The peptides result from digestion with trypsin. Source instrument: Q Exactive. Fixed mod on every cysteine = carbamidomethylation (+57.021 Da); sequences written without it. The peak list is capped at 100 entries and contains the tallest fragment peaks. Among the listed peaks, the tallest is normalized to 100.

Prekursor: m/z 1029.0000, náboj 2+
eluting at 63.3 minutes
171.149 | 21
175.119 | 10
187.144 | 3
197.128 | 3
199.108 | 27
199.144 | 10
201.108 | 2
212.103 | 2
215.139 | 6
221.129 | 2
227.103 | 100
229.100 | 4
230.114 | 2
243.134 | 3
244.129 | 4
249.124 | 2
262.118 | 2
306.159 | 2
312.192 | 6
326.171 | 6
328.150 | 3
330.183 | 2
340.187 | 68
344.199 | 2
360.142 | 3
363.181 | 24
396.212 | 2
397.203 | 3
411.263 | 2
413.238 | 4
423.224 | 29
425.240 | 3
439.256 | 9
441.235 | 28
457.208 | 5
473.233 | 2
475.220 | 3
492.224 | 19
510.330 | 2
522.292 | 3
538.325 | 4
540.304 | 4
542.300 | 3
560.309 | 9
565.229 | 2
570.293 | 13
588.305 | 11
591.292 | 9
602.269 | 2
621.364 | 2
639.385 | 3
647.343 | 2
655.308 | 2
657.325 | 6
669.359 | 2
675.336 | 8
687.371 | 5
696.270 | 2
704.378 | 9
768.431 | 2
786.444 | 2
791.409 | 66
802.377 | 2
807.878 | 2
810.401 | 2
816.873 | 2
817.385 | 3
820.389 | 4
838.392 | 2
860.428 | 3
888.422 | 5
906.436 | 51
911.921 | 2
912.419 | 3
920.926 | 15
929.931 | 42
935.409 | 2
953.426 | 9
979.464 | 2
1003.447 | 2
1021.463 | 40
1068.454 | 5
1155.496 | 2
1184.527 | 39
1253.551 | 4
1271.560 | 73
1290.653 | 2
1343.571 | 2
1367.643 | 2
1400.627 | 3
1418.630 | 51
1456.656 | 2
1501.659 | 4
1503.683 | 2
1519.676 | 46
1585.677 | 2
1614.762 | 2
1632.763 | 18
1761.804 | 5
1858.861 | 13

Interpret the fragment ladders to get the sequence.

From precursor m/z 1029.0000 and charge 2+, the neutral mass comes to 2055.985 Da.

y series (read from the C-terminus; start 19.018, water plus a proton):
y1 175.119: +156.101 = R
y2 306.159: +131.040 = M
y3 363.181: +57.022 = G
y4 492.224: +129.043 = E
y5 591.292: +99.068 = V
y6 704.378: +113.086 = L/I
y7 791.409: +87.031 = S
y8 906.436: +115.027 = perhaps D
y9 1021.463: +115.027 = D
y10 1184.527: +163.064 = Y
y11 1271.560: +87.033 = S
y12 1418.630: +147.070 = F
y13 1519.676: +101.046 = T
y14 1632.763: +113.087 = L/I
y15 1761.804: +129.041 = E
y16 1858.861: +97.057 = P
From the last y ion to the whole peptide (MH+): 198.13 = perhaps V + V

Beginning at a proton (1.007), read the b ions from the N-terminus:
b2 199.144: +198.137 = perhaps V + V
b4 425.240: +226.096 = maybe E + P; order not shown
b5 538.325: +113.085 = L/I
b7 786.444: +248.119 = maybe F + T; order not shown

From these steps alone: [gap 198.137]PELTFSYD[gap 115.027]SLVEGMR. Each L may be isoleucine.

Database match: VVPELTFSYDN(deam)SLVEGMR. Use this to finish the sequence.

- VV: calculated 198.137, observed 198.137
- N(deam): calculated 115.027, observed 115.027
The peptide's calculated mass is 2055.982 Da.

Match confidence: 99%
Peak labels:
  227.103 internal-PE
  1271.560 y11
  340.187 internal-PEL
  791.409 y7
  1418.630 y12
  906.436 y8
  1519.676 y13
  929.931 y16++
  1021.463 y9
  1184.527 y10
  441.235 internal-PELT
  199.108 internal-PE-CO
  363.181 y3
  171.149 a2
  492.224 y4
  1632.763 y14
  920.926 y16-H2O++
  1858.861 y16
  588.305 internal-PELTF
  199.144 b2
  175.119 y1
  704.378 y6
  439.256 internal-VPEL
  591.292 y5
  675.336 internal-PELTFS
  215.139 internal-LT
  326.171 internal-VPE
  1761.804 y15
  888.422 y8-H2O
  538.325 b5
  1253.551 y11-H2O
  1501.659 y13-H2O
  425.240 b4
  243.134 internal-EL
  197.128 internal-VP
  1400.627 y12-H2O
  187.144 internal-LT-CO
  221.129 internal-TF-CO
  510.330 a5
  768.431 b7-H2O
  249.124 internal-TF
  1614.762 y14-H2O
  306.159 y2
  621.364 b6-H2O
  786.444 b7
  1003.447 y9-H2O
  979.464 y17++
  807.878 y14-H2O++